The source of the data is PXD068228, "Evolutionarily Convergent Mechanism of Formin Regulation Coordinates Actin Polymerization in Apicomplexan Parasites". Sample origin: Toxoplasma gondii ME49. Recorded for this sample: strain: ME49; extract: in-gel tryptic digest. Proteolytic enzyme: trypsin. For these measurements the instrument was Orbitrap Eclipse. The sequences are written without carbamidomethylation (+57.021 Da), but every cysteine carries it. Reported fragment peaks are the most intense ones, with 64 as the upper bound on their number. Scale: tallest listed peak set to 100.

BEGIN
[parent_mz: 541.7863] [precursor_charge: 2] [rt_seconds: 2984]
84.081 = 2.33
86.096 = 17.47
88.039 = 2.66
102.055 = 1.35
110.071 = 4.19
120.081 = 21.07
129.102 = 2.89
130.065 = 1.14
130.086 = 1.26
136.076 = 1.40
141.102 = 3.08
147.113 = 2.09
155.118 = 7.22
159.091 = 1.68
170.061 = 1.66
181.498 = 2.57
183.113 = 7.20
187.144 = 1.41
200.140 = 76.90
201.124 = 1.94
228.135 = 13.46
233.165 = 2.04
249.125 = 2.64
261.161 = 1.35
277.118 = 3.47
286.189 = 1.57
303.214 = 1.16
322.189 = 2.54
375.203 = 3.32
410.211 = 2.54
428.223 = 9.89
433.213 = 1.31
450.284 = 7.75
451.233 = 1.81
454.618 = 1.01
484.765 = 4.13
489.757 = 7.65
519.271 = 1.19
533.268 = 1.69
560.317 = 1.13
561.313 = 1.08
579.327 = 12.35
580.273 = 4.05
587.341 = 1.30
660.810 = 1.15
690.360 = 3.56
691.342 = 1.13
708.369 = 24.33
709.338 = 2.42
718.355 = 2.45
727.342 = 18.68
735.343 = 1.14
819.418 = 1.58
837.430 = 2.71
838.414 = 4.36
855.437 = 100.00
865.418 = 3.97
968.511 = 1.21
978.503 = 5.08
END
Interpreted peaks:
m/z 84.08: imm K-NH3
m/z 86.10: imm L/I
m/z 102.06: imm E
m/z 120.08: imm F
m/z 129.10: y1-H2O
m/z 130.09: y1-NH3
m/z 147.11: y1
m/z 200.14: a2
m/z 228.14: b2
m/z 233.17: internal IF-CO
m/z 249.13: internal FE-CO
m/z 261.16: internal IF
m/z 277.12: internal FE
m/z 286.19: y2-NH3
m/z 303.21: y2
m/z 375.20: b3
m/z 428.22: y6²⁺
m/z 450.28: y3
m/z 484.77: y7²⁺
m/z 533.27: precursor-NH3²⁺
m/z 561.31: y4-H2O
m/z 579.33: y4
m/z 690.36: y5-H2O
m/z 691.34: y5-NH3
m/z 708.37: y5
m/z 837.43: y6-H2O
m/z 838.41: y6-NH3
m/z 855.44: y6
Potential peptides:
1. NIFEEFRK	99%
Calculated monoisotopic mass: 1081.5556 Da
Mass error: +2.2 ppm
Explained intensity: 77%
Backbone bonds with an ion: 7 of 7
From protein: Rhoptry metalloprotease toxolysin TLN1 (TLN1, S8G9G0)
Observed mass: 1081.558 Da
Order taken from the database: none